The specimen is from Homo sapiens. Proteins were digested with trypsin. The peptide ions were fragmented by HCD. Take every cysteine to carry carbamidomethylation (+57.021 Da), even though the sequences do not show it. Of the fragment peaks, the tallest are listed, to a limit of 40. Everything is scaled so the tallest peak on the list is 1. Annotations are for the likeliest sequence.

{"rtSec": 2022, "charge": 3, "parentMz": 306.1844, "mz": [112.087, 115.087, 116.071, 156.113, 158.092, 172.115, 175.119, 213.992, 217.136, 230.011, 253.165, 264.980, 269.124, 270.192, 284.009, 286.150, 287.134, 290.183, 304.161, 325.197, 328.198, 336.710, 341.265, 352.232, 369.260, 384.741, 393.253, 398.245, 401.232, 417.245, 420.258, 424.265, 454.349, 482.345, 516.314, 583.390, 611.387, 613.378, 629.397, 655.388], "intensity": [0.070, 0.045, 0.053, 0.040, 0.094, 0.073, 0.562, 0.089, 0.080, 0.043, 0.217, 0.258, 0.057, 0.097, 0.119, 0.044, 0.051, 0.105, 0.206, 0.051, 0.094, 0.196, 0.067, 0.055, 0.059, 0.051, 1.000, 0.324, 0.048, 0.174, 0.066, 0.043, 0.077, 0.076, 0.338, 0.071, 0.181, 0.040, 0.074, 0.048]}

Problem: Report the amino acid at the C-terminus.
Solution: Arginine, i.e. R.

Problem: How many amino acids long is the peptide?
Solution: It has 7 residues.

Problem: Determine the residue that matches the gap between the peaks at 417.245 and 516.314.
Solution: The residue matching the gap of 99.069 is valine (V), residue mass 99.068.

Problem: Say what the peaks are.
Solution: y1 = 175.119 | y2 = 304.161 | y3 = 417.245 | y4 = 516.314 | y5²⁺ = 336.710 | y6²⁺ = 393.253 | b3 = 401.232 | y1-NH3 = 158.092 | y2-H2O = 286.150 | y2-NH3 = 287.134 | y5-NH3 = 655.388 | y5-NH3²⁺ = 328.198 | y6-NH3²⁺ = 384.741 | a2 = 217.136 | int LR = 270.192 | int LRV = 369.260 | int LRVI = 482.345 | immonium R-NH3 = 112.087

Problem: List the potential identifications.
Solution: MLRVIER
How sure: confident

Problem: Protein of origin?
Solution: Probable imidazolonepropionase (AMDHD1, Q96NU7), residues 169 to 175.